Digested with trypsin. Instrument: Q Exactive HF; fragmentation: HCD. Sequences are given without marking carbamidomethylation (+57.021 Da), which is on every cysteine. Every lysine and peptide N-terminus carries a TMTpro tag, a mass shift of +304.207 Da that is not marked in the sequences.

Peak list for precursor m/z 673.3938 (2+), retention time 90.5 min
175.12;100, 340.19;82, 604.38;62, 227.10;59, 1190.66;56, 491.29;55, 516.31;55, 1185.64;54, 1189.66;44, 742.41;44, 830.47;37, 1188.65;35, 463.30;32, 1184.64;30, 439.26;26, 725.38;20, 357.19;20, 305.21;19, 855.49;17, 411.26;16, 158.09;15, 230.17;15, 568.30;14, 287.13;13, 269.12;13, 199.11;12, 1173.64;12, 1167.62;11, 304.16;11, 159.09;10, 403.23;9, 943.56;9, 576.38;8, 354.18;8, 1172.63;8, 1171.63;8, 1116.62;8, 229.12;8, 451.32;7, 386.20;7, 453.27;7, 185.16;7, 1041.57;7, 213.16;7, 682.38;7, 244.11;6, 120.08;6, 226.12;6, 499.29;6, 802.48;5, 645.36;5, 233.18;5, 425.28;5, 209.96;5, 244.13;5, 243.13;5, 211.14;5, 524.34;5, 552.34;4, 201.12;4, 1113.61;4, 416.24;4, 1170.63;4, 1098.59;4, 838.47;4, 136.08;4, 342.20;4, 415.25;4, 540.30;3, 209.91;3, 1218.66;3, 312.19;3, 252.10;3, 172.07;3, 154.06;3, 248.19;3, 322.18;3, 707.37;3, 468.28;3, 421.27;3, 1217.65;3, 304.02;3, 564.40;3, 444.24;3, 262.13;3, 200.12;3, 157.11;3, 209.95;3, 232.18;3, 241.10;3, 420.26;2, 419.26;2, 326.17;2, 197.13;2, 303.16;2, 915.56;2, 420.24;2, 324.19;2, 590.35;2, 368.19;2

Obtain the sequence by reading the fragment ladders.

Precursor at m/z 673.3938 and 2+, hence neutral mass 1344.773 Da.

From the C-terminus, the y series, with water plus one proton (19.018) as its origin:
y1 175.12: +156.10 = R
y2 304.16: +129.04 = E
y3 403.23: +99.07 = V
y4 516.31: +113.08 = L/I
y5 645.36: +129.05 = E
y6 742.41: +97.05 = P
y7 855.49: +113.08 = L/I
Subtract the last y ion from the whole peptide (MH+): 490.29 = W with the terminal +304.21

Start at 1.007 (a proton) and follow the b series from the N-terminus:
b1 491.29: +490.28 = W with the terminal +304.21
b2 604.38: +113.09 = L/I
b4 830.47: +226.09 = maybe E + P; order not shown
b5 943.56: +113.09 = L/I
How far from the last b ion to MH+ minus water? 384.21 = a gap (residues unknown)

The matched peptide is WLPELVER, calculated mass 1344.773 Da. Caveat: nothing in these steps tells L from I.

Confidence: high
Marked peaks:
y1-H2O	157.11
y1-NH3	158.09
Imm-W	159.09
y1	175.12
y2-NH3	287.13
y2	304.16
tag ion	305.21
int. LPE-H2O	322.18
int. ELV-H2O	324.19
int. LPE	340.19
int. ELV	342.20
y3-NH3	386.20
y3	403.23
int. PELV	439.26
int. LPEL	453.27
a1	463.30
b1	491.29
y4-NH3	499.29
y4	516.31
int. PELVE	568.30
a2	576.38
b2	604.38
y5	645.36
y6-NH3	725.38
y6	742.41
a4	802.48
b4	830.47
y7-NH3	838.47
y7	855.49
a5	915.56
b5	943.56